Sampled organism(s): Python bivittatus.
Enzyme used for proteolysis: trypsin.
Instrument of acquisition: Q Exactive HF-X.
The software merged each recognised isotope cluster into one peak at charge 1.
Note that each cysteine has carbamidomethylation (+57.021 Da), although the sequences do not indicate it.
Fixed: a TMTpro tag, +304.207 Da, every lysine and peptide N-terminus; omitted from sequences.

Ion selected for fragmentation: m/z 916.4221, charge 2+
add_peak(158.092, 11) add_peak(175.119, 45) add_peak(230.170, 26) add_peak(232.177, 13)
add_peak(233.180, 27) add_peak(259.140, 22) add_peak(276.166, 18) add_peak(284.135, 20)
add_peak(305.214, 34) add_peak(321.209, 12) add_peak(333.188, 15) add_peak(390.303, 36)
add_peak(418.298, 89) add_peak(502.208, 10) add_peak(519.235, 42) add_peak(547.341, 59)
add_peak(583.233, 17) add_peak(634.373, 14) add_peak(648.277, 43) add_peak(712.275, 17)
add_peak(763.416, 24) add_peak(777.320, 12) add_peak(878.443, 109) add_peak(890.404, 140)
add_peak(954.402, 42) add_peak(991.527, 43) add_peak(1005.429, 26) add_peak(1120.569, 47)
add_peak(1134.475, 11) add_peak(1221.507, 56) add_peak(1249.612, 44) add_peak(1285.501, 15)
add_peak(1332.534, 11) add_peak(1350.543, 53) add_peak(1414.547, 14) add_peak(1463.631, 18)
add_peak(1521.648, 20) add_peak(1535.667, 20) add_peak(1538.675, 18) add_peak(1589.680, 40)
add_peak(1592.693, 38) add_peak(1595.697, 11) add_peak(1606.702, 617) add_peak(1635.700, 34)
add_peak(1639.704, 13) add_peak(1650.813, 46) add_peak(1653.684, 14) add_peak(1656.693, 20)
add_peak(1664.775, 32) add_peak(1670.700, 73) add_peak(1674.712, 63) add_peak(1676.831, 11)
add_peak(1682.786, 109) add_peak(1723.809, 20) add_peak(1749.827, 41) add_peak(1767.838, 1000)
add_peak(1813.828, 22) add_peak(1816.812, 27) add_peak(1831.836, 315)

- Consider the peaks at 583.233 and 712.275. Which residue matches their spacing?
  Taking the difference yields 129.042, in agreement with glutamate (E), residue mass 129.043.

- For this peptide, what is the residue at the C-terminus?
  R, that is, arginine.

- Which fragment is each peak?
  175.119 (y1) | 276.166 (y2) | 583.233 (y4) | 712.275 (y5) | 954.402 (y7) | 1285.501 (y10) | 1414.547 (y11) | 418.298 (b1) | 547.341 (b2) | 634.373 (b3) | 763.416 (b4) | 878.443 (b5) | 991.527 (b6) | 1120.569 (b7) | 1249.612 (b8) | 158.092 (y1-NH3) | 259.140 (y2-NH3) | 519.235 (y4-CH4SO) | 648.277 (y5-CH4SO) | 777.320 (y6-CH4SO) | 890.404 (y7-CH4SO) | 1005.429 (y8-CH4SO) | 1134.475 (y9-CH4SO) | 1221.507 (y10-CH4SO) | 1350.543 (y11-CH4SO) | 1538.675 (b10-H2O) | 1639.704 (b11-H2O) | 390.303 (a1) | 1831.836 (precursor) | 305.214 (tag ion)

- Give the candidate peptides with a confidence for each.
  * LESEDLEECM(ox)TR | secure

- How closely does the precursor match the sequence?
  Theory gives m/z 916.4223; the error is then -0.2 ppm.